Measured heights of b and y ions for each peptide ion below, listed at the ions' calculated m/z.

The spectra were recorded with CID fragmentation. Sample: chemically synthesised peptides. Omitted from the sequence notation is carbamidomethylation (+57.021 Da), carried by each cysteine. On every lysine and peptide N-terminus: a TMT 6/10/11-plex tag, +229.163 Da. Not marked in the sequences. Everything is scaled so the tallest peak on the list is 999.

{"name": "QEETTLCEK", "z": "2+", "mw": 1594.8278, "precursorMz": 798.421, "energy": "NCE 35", "ions": [[980.528, 999, "y6+"], [665.349, 899, "y3+"], [1238.614, 849, "y8+"], [616.314, 759, "b3+"], [1109.571, 719, "y7+"], [487.271, 699, "b2+"], [1220.567, 609, "b8+"], [376.276, 589, "y1+"], [778.433, 569, "y4+"], [879.481, 519, "y5+"], [931.493, 490, "b6+"], [358.229, 450, "b1+"], [818.409, 410, "b5+"], [717.362, 390, "b4+"], [1091.524, 390, "b7+"], [505.318, 320, "y2+"], [490.768, 10, "y6++"], [555.289, 10, "y7++"], [619.810, 10, "y8++"]]}

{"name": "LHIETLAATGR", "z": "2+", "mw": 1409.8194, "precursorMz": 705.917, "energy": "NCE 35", "ions": [[1068.580, 999, "y10+"], [818.437, 579, "y8+"], [931.521, 559, "y9+"], [480.313, 410, "b2+"], [689.394, 390, "y7+"], [343.254, 380, "b1+"], [593.397, 240, "b3+"], [722.440, 220, "b4+"], [534.793, 190, "y10++"], [1007.609, 190, "b7+"], [504.308, 160, "b7++"], [1078.646, 140, "b8+"], [412.247, 120, "b5++"], [475.262, 110, "y5+"], [936.572, 110, "b6+"], [823.488, 100, "b5+"], [468.789, 80, "b6++"], [588.346, 80, "y6+"], [404.225, 60, "y4+"], [1236.715, 50, "b10+"], [333.188, 40, "y3+"], [539.827, 40, "b8++"], [618.861, 40, "b10++"], [232.140, 20, "y2+"], [590.350, 20, "b9++"], [1179.693, 20, "b9+"]]}

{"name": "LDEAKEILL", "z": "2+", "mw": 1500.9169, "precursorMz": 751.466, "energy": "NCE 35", "ions": [[685.918, 999, "b8++"], [629.376, 699, "b7++"], [572.834, 509, "b6++"], [458.281, 220, "b2+"], [1044.650, 160, "y7+"], [508.313, 110, "b5++"], [1159.677, 110, "y8+"], [915.608, 100, "y6+"], [587.324, 90, "b3+"], [343.254, 70, "b1+"], [658.361, 30, "b4+"], [844.570, 30, "y5+"], [1144.661, 10, "b6+"]]}

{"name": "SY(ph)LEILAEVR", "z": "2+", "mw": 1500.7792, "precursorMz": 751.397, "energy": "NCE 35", "ions": [[1228.606, 999, "b8+"], [915.443, 879, "b5+"], [1028.527, 809, "b6+"], [802.359, 789, "b4+"], [274.187, 739, "y2+"], [700.435, 639, "y6+"], [587.351, 609, "y5+"], [673.316, 609, "b3+"], [1099.564, 480, "b7+"], [474.267, 390, "y4+"], [1327.675, 320, "b9+"], [829.478, 250, "y7+"], [560.232, 190, "b2+"], [942.562, 150, "y8+"], [403.230, 140, "y3+"], [593.299, 100, "y9++"], [317.202, 90, "b1+"], [1185.592, 80, "y9+"], [415.243, 10, "y7++"]]}

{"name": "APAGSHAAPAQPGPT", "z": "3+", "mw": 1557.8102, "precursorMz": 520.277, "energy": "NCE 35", "ions": [[594.820, 999, "b11++"], [371.193, 270, "y4+"], [671.857, 170, "b13++"], [446.746, 40, "b8++"], [217.118, 30, "y2+"], [499.251, 30, "y5+"], [530.790, 20, "b10++"], [581.286, 10, "y13++"]]}

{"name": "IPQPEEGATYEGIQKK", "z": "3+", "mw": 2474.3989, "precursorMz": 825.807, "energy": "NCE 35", "ions": [[1067.083, 999, "y15++"], [954.528, 749, "y13++"], [343.254, 290, "b1+"], [1160.740, 220, "y6+"], [776.959, 140, "y10++"], [516.352, 130, "y5++"], [794.461, 110, "b5+"], [568.366, 90, "b3+"], [1031.698, 80, "y5+"], [1050.573, 70, "b15++"], [376.276, 60, "y1+"], [712.929, 60, "y8++"], [841.480, 60, "y11++"], [861.592, 60, "y3+"], [733.534, 50, "y2+"], [1051.562, 50, "b8+"], [580.874, 40, "y6++"], [662.405, 40, "y7++"], [1444.716, 40, "b11+"], [1495.888, 40, "y9+"], [748.448, 30, "y9++"], [923.504, 30, "b6+"], [1152.610, 30, "b9+"], [1323.804, 30, "y7+"], [1552.910, 30, "y10+"], [431.300, 20, "y3++"], [487.842, 20, "y4++"], [980.525, 20, "b7+"], [1018.557, 20, "y14++"], [1424.851, 20, "y8+"], [906.001, 10, "y12++"], [974.676, 10, "y4+"], [1501.737, 10, "b12+"], [1908.048, 10, "y13+"]]}

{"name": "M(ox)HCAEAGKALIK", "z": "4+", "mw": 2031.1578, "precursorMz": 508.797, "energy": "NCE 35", "ions": [[477.581, 999, "b9+++"], [644.424, 760, "y8++"], [579.902, 689, "y7++"], [544.384, 605, "y6++"], [489.360, 492, "y2+"], [453.902, 394, "b8+++"], [473.210, 338, "b6++"], [437.691, 324, "b5++"], [679.942, 310, "y9++"], [337.651, 295, "b3++"], [373.170, 281, "b4++"], [680.349, 281, "b8++"], [515.873, 267, "y5++"], [376.276, 197, "y1+"], [514.265, 155, "b2+"], [602.444, 127, "y3+"], [552.660, 113, "y11+++"], [673.481, 84, "y4+"], [759.958, 84, "y10++"], [377.206, 70, "b1+"], [501.720, 56, "b7++"], [257.636, 42, "b2++"], [674.295, 42, "b3+"], [745.332, 14, "b4+"], [772.410, 14, "b10++"]]}